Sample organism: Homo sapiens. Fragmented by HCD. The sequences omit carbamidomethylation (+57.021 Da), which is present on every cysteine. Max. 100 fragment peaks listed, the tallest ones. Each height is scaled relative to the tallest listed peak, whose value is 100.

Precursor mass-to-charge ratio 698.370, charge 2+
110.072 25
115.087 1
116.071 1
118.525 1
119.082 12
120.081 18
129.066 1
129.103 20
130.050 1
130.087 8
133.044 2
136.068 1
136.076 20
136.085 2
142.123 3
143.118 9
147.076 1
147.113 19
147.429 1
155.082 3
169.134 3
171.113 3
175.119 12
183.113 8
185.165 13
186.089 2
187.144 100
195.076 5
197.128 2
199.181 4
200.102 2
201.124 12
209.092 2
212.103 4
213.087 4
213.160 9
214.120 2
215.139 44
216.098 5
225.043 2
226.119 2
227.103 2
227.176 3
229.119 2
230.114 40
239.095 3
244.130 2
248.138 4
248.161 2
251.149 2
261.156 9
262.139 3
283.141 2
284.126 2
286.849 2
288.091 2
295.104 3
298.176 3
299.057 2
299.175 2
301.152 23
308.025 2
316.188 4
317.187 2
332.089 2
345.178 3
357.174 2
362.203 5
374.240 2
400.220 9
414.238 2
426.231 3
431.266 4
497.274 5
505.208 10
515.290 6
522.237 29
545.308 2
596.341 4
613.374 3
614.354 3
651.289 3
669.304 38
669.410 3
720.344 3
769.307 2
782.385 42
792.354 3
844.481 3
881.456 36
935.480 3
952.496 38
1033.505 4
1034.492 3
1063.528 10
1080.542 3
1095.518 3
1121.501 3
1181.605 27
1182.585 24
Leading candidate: TITQAVIFCNTK, probability 99%
Elemental formula: C61H102N16O19S | Calculated mass: 1394.7228 Da | Taxon: Homo sapiens
Ions assigned:
- 120.081: imm(F)
- 129.103: y1-H2O+
- 130.087: y1-NH3+
- 133.044: imm(C(cam))
- 143.118: internal AV-CO
- 147.113: y1+
- 171.113: internal AV
- 185.165: internal VI-CO
- 187.144: a2+
- 197.128: b2-H2O+
- 200.102: internal QA
- 212.103: internal TQ-H2O
- 213.160: internal VI
- 215.139: b2+
- 216.098: internal NT
- 230.114: internal TQ
- 248.161: y2+
- 283.141: internal TQA-H2O
- 298.176: b3-H2O+
- 299.175: internal QAV
- 301.152: internal TQA
- 316.188: b3+
- 345.178: y3-NH3+
- 362.203: y3+
- 400.220: internal TQAV
- 414.238: internal ITQA
- 426.231: b4-H2O+
- 431.266: internal AVIF
- 497.274: b5-H2O+
- 505.208: y4-NH3+
- 515.290: b5+
- 522.237: y4+
- 596.341: b6-H2O+
- 614.354: b6+
- 651.289: y5-H2O+
- 669.304: y5+
- 782.385: y6+
- 881.456: y7+
- 935.480: y8-NH3+
- 952.496: y8+
- 1063.528: y9-NH3+
- 1080.542: y9+
- 1181.605: y10+